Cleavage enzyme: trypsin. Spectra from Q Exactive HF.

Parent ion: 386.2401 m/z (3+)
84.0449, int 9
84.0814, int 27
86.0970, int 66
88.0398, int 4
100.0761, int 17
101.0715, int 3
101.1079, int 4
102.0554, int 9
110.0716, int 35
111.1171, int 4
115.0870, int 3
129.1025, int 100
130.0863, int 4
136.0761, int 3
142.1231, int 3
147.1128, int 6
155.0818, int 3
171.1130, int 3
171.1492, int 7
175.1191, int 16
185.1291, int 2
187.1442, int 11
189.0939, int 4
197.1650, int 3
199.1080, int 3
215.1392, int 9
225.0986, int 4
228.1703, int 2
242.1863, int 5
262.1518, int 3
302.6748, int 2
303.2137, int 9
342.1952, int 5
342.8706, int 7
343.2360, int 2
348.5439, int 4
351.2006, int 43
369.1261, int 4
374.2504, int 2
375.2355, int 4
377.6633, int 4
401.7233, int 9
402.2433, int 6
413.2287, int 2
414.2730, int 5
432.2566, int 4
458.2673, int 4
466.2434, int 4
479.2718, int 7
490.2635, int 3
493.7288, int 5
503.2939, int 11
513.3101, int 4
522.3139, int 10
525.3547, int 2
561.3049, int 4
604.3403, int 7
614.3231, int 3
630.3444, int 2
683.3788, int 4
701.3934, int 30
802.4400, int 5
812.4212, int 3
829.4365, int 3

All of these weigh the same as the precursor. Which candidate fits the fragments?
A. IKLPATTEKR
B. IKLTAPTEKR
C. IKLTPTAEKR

Choice C (IKLTPTAEKR). Matching b and y ions: 8 for A, 11 for B and 13 for C.

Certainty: very high
Peak identities: immonium E-H2O (84.0449), immonium K-NH3 (84.0814), immonium L/I (86.0970), immonium K (101.1079), immonium E (102.0554), y1+ (175.1191), b2+ (242.1863), y5++ (302.6748), y2+ (303.2137), y6-H2O++ (342.1952), internal-KLT (343.2360), y9+++ (348.5439), y6++ (351.2006), y7++ (401.7233), y3+ (432.2566), y8++ (458.2673), y4+ (503.2939), y9-H2O++ (513.3101), y9++ (522.3139), y5+ (604.3403), y6-H2O+ (683.3788), y6+ (701.3934), y7+ (802.4400)